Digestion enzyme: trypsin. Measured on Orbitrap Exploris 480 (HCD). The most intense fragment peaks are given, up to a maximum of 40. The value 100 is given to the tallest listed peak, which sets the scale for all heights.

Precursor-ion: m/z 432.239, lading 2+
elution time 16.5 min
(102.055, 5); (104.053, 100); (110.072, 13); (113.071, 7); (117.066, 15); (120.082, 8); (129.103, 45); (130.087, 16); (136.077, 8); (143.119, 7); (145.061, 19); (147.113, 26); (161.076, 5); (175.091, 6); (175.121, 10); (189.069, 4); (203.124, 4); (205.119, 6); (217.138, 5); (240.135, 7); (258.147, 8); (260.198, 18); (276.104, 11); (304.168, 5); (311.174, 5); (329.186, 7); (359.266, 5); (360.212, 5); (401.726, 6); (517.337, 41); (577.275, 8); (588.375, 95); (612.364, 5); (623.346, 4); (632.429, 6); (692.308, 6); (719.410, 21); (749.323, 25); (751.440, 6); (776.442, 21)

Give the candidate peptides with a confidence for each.
  SGMAGTVLK 99%

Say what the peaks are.
104.053 = immonium M, 117.066 = a2, 129.103 = y1-H2O, 130.087 = y1-NH3, 145.061 = b2, 147.113 = y1, 161.076 = int(GM-CO), 189.069 = int(GM), 240.135 = int(GTV-H2O), 258.147 = int(GTV), 260.198 = y2, 276.104 = b3, 329.186 = int(AGTV), 359.266 = y3, 360.212 = y7^2+, 517.337 = y5, 588.375 = y6, 719.410 = y7, 776.442 = y8

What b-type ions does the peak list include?
b2 and b3.

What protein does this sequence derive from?
Translocation and assembly module TamB C-terminal domain-containing protein (C3Y92_15395, A0A4P6I3R0, Solidesulfovibrio carbinolicus), residues 1424 to 1432.

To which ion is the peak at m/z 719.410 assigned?
The identity of the m/z 719.410 peak is y7: the last 7 residues (MAGTVLK), charge 1+.

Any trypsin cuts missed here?
Zero missed sites.